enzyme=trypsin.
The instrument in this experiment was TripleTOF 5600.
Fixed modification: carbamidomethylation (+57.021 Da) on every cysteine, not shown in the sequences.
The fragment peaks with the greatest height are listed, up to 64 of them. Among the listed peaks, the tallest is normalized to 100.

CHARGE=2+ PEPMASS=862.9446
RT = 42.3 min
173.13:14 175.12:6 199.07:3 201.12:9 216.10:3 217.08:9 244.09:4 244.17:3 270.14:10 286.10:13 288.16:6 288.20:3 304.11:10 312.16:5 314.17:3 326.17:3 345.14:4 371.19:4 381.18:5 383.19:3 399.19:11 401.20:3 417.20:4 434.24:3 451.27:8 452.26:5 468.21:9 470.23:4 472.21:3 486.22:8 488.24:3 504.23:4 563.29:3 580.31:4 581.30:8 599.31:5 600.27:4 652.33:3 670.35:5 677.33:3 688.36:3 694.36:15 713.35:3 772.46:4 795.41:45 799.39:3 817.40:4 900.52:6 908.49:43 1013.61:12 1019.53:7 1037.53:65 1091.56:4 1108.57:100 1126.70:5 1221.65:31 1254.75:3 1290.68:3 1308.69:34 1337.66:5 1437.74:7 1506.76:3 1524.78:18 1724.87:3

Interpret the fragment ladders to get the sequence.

The neutral mass calculated from the precursor m/z 862.9446 and charge 2+ is 1723.875 Da.

The y series is read from the C-terminus and starts from water plus a proton (19.018):
y1 175.12: +156.10 = R
y2 288.20: +113.08 = L/I
y3 451.27: +163.07 = Y
y4 580.31: +129.04 = E
y5 694.36: +114.05 = N
y6 795.41: +101.05 = T
y7 908.49: +113.08 = L/I
y8 1037.53: +129.04 = E
y9 1108.57: +71.04 = A
y10 1221.65: +113.08 = L/I
y11 1308.69: +87.04 = S
y12 1437.74: +129.05 = E
y13 1524.78: +87.04 = S
Difference between MH+ and the last y ion: 200.10 = a mass that would fit L/I + S, or T + V

From the N-terminus, the b series, with one proton (1.007) as its origin:
b2 201.12: +200.11 = a mass that would fit L/I + S, or T + V
b3 288.16: +87.04 = S
b4 417.20: +129.04 = E
b5 504.23: +87.03 = S
b7 688.36: +184.13 = a mass that would fit A + L/I
b8 817.40: +129.04 = E

From these steps alone: [200.11]SESLAELTNEYLR. Read L as L or I.

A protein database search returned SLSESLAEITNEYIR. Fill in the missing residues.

SL accounts for the 200.11 gap (calc. 200.116).
Total: 1723.863 Da calculated, 1723.875 Da from the precursor.

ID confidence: very high
Annotated peaks: {"175.12": "y1+", "288.20": "y2+", "451.27": "y3+", "580.31": "y4+", "694.36": "y5+", "795.41": "y6+", "908.49": "y7+", "1037.53": "y8+", "1108.57": "y9+", "1221.65": "y10+", "1308.69": "y11+", "1437.74": "y12+", "1524.78": "y13+", "201.12": "b2+", "288.16": "b3+", "417.20": "b4+", "504.23": "b5+", "688.36": "b7+", "817.40": "b8+", "434.24": "y3-NH3+", "563.29": "y4-NH3+", "677.33": "y5-NH3+", "1019.53": "y8-H2O+", "1290.68": "y11-H2O+", "1506.76": "y13-H2O+", "270.14": "b3-H2O+", "399.19": "b4-H2O+", "486.22": "b5-H2O+", "599.31": "b6-H2O+", "670.35": "b7-H2O+", "799.39": "b8-H2O+", "173.13": "a2+", "217.08": "int(SE)", "244.09": "int(NE)", "286.10": "int(SES-H2O)", "304.11": "int(SES)", "314.17": "int(LAE)", "345.14": "int(TNE)", "401.20": "int(ESLA)"}